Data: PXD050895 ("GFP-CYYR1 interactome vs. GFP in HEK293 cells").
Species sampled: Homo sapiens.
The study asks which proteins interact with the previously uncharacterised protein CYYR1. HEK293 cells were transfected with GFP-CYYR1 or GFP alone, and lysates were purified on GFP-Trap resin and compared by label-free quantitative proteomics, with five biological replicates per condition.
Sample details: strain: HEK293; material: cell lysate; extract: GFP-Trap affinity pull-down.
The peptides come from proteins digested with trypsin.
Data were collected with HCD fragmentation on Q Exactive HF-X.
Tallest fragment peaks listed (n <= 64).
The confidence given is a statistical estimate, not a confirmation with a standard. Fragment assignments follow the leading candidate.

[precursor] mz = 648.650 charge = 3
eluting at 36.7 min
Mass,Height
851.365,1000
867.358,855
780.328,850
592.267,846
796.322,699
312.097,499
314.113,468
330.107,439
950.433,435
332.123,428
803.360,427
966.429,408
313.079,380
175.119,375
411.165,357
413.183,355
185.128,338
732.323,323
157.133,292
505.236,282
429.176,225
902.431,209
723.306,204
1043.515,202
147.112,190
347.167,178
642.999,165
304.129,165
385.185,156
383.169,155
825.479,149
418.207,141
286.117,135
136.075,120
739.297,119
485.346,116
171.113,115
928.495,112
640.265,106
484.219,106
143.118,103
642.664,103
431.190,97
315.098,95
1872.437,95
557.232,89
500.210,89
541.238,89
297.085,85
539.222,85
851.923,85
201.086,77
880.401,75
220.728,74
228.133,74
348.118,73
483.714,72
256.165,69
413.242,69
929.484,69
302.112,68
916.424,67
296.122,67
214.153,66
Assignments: 147.112 -> y1 | 157.133 -> a2 | 185.128 -> b2 | 256.165 -> b3 | 413.242 -> y7(2+) | 485.346 -> y4 | 825.479 -> y7 | 880.401 -> y16(2+) | 928.495 -> y8 | 1043.515 -> y9
Assignment: IAAESSENVDCPENPKIK, probability 0.90
Mods: none; Monoisotopic mass: 1942.9306 Da; Intensity explained: 11%; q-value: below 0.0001; Protein: Leucine-rich repeat flightless-interacting protein 1 (LRRFIP1, Q32MZ4); Position in protein: 634-651; Species: Homo sapiens